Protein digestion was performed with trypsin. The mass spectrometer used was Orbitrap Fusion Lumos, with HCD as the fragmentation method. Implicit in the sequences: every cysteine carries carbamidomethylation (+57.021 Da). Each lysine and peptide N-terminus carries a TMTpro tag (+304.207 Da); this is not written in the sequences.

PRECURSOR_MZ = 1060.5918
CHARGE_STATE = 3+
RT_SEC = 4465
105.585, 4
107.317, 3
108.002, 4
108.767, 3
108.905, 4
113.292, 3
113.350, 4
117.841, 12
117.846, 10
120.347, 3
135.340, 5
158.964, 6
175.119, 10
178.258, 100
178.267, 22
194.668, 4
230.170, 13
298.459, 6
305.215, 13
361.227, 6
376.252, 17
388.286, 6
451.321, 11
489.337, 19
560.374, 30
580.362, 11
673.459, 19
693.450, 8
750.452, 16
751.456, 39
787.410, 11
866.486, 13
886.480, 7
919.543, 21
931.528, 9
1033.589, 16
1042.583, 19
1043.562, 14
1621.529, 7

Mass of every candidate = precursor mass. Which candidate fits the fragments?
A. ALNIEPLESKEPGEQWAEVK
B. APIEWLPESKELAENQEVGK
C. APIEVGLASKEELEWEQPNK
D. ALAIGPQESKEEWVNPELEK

Option D. Matched fragment ions of the b and y series: 3 for A, 2 for B, 2 for C and 10 for D.

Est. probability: 0.90
Marked peaks: 451.321 -> y1; 580.362 -> y2; 693.450 -> y3; 919.543 -> y5; 1033.589 -> y6; 376.252 -> b1; 489.337 -> b2; 560.374 -> b3; 673.459 -> b4; 931.528 -> b12²⁺; 305.215 -> tag ion